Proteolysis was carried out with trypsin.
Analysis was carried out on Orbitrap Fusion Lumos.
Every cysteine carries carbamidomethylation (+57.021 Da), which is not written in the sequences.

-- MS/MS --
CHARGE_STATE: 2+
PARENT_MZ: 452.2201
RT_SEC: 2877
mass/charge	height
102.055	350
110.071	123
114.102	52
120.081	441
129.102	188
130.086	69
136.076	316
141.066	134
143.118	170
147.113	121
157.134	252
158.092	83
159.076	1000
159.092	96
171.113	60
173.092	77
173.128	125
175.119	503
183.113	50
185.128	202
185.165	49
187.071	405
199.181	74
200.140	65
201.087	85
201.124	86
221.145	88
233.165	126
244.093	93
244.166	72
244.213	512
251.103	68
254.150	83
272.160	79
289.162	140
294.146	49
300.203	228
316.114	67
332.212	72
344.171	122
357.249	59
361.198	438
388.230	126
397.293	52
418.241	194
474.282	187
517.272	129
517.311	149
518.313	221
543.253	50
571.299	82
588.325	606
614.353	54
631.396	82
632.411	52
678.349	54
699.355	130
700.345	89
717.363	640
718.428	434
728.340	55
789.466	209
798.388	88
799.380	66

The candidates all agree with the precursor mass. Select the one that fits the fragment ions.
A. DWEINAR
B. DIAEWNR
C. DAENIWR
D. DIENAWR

The answer is C.

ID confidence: high
Ion assignments:
a2	159.076
y5	717.363
y4	588.325
y1	175.119
y2	361.198
b2	187.071
E immonium	102.055
y3	474.282
y5-H2O	699.355
y2-NH3	344.171
W immonium	159.092
y5-NH3	700.345
y1-NH3	158.092
y4-NH3	571.299
b3	316.114
int. ENIW	543.253